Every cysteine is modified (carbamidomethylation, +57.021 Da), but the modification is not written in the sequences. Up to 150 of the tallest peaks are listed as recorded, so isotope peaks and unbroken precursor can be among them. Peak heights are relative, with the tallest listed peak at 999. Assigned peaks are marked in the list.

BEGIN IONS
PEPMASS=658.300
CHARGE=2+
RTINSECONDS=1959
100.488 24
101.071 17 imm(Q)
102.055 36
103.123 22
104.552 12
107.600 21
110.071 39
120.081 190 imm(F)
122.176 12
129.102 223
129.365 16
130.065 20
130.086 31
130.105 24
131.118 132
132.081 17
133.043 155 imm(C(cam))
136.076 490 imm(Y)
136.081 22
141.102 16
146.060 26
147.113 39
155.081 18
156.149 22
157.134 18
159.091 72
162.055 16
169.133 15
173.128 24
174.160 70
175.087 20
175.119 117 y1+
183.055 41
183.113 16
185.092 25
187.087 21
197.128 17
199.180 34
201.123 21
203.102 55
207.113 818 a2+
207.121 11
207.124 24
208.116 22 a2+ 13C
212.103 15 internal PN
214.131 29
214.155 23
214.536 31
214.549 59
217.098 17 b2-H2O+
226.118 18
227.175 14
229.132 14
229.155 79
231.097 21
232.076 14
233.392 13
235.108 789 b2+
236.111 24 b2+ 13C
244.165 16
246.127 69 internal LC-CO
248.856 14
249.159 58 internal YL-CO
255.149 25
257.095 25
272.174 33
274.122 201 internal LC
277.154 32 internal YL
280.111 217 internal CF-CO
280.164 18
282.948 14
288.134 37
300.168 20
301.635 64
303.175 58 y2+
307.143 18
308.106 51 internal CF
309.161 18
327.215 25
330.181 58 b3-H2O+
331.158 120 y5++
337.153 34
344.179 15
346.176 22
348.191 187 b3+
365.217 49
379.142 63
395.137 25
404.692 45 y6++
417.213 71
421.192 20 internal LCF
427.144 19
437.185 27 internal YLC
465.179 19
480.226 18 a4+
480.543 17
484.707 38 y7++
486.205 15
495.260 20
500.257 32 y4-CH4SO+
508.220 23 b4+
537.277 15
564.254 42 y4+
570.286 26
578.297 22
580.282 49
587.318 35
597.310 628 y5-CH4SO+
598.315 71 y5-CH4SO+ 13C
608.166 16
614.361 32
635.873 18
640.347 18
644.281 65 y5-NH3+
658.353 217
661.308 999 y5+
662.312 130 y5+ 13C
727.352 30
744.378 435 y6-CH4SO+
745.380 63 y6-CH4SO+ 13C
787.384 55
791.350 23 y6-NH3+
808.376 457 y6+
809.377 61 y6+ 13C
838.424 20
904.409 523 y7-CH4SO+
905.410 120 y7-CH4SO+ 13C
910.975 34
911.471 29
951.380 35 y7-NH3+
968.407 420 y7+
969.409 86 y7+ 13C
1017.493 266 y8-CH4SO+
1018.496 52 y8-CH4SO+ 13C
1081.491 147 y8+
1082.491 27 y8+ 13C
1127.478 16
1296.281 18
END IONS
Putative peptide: AYLCFPNM(+15.99)QR
Conf.: almost certain, 98%
Monoisotopic mass: 1314.5849 Da
Share of listed intensity explained: 74%
Bond coverage: 7 of 9
Observed mass: 1314.585 Da
Order not fixed by the main ion series: A1-Y2, N7-M8

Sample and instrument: Derived from Xenopus laevis. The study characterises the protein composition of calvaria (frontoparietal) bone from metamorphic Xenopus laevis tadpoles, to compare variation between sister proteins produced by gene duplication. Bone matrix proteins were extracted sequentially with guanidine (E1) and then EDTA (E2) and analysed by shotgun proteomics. Proteolytic enzyme: trypsin. The measurements used Q Exactive HF-X as the mass spectrometer and HCD for fragmentation.